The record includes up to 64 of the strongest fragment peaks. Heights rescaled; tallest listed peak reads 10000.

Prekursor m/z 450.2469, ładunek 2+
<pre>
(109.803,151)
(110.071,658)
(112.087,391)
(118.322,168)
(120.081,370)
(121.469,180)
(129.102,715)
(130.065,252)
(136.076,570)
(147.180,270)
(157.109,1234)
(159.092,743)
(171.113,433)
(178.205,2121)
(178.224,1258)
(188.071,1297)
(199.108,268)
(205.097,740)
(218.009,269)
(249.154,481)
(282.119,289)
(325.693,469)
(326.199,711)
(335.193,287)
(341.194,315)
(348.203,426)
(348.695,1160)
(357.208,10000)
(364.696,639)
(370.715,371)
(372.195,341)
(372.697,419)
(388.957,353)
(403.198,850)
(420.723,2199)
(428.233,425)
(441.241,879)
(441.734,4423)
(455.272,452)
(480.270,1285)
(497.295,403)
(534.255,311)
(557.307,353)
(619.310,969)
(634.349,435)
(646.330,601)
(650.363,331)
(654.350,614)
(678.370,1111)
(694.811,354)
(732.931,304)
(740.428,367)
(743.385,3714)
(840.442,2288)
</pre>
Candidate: RPSRPTW
Estimated probability: 95%
PTMs: none
Calculated monoisotopic mass: 898.4773 Da
Cleavages seen: 5 of 6
Neutral mass: 898.479 Da
Fragment ions:
p-NH3(2+)	441.734
y6	743.385
b4-NH3	480.270
b6-NH3	678.370
p-H2O(2+)	441.241
y3	403.198
imm. W	159.092
y1	205.097
y5	646.330
b4(2+)	249.154
b6(2+)	348.203
b4	497.295
imm. R-NH3	112.087
y6(2+)	372.195
b3	341.194

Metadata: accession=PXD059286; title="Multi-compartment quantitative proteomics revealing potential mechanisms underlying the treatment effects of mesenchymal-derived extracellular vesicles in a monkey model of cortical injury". The sample was prepared from Macaca mulatta. Experimental condition: material: depleted plasma; health: cortical injury of primary motor cortex; time: 14 days after injury (before second infusion). The peptides result from digestion with trypsin. Instrument = Orbitrap Fusion Lumos; fragmentation = HCD.